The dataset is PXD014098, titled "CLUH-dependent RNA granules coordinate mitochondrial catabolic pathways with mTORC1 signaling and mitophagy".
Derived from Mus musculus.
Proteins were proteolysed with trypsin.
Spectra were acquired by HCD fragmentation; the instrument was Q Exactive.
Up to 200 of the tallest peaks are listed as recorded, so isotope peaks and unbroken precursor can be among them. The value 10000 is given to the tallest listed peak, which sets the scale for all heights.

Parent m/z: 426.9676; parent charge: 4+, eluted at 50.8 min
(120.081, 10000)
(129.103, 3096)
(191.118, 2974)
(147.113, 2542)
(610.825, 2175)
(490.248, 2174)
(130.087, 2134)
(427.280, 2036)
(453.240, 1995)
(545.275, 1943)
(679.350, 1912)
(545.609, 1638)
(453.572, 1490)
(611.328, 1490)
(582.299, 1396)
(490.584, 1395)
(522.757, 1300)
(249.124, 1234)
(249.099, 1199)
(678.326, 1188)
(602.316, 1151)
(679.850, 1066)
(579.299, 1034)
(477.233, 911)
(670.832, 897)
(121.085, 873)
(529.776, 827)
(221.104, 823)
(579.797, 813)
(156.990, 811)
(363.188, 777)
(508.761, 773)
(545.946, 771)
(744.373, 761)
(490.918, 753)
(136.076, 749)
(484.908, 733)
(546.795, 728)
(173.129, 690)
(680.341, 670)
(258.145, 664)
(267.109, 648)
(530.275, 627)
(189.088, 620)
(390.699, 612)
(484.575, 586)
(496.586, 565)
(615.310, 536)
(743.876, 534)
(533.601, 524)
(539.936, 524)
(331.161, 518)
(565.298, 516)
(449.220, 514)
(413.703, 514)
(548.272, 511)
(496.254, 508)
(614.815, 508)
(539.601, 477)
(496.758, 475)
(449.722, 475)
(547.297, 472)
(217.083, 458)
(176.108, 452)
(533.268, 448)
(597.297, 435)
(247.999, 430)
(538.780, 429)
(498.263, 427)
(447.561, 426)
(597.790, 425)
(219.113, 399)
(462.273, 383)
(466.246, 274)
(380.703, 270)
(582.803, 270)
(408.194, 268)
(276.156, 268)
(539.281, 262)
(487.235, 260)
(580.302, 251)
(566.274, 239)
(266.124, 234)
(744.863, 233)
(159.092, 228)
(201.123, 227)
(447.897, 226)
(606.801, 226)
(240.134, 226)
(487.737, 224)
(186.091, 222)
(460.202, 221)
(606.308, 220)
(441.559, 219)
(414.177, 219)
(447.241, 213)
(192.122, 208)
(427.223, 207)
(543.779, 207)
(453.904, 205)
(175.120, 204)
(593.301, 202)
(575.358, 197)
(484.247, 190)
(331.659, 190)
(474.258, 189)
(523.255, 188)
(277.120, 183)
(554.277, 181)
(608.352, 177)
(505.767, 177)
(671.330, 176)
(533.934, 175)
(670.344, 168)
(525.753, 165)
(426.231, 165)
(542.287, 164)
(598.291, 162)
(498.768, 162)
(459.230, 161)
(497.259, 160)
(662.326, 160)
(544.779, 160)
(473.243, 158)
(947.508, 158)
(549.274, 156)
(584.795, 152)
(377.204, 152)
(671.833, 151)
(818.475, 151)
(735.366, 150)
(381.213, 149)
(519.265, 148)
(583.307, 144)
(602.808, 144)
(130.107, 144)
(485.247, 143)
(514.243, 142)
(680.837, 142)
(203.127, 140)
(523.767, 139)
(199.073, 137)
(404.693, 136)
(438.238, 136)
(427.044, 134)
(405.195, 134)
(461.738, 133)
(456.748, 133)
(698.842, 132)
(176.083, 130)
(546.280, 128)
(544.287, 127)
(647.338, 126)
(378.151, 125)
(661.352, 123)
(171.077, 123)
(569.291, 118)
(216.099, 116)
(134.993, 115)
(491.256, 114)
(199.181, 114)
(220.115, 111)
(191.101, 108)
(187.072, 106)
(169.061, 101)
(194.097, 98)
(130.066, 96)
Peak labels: 120.081 imm(F) | 121.085 imm(F) isotope | 129.103 y1-H2O | 130.066 y2-NH3 2+ | 130.087 y1-NH3 | 130.107 y1-H2O isotope | 147.113 y1 | 189.088 internal SE-CO | 191.118 a2 | 192.122 a2 isotope | 199.073 internal SE-H2O | 217.083 internal SE | 219.113 b2 | 220.115 b2 isotope | 249.099 internal EH-H2O | 249.124 internal FE-CO | 258.145 y2-H2O | 266.124 y5-NH3 2+ | 267.109 internal EH | 276.156 y2 | 277.120 internal FE | 363.188 y3 | 414.177 internal FEH | 449.220 b7 2+ | 449.722 b7 2+ isotope | 453.240 y11 3+ | 453.572 y11 3+ isotope | 453.904 y11 3+ 2nd isotope | 460.202 y4-NH3 | 474.258 y8-NH3 2+ | 477.233 y4 | 496.254 y12 3+ | 496.586 y12 3+ isotope | 514.243 b8-NH3 2+ | 522.757 b8 2+ | 523.255 b8 2+ isotope | 545.275 y13 3+ | 545.609 y13 3+ isotope | 545.946 y13 3+ 2nd isotope | 546.280 y13 3+ 3rd isotope | 546.795 y9 2+ | 547.297 y9 2+ isotope | 548.272 y5 | 549.274 y5 isotope | 579.299 b9 2+ | 579.797 b9 2+ isotope | 580.302 b9 2+ 2nd isotope | 602.316 y10-NH3 2+ | 606.308 b10-NH3 2+ | 610.825 y10 2+ | 611.328 y10 2+ isotope | 614.815 b10 2+ | 661.352 y6 | 670.344 y11-H2O 2+ | 670.832 y11-NH3 2+ | 671.330 y11-NH3 2+ isotope | 671.833 y11-NH3 2+ 2nd isotope | 679.350 y11 2+ | 679.850 y11 2+ isotope | 735.366 y12-NH3 2+ | 743.876 y12 2+ | 744.373 y12 2+ isotope | 947.508 y8-NH3
ID: AFEHQQRFLANSEK
Certainty: 99%
Molecular formula: C75H113N23O23
Calculated mass: 1703.8380 Da
Precursor mass error: +1.9 ppm
Intensity explained: 61%
Cleavages seen: 12 of 13
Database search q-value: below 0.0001
Neutral mass: 1703.841 Da
Order not fixed by the main ion series: Q6-R7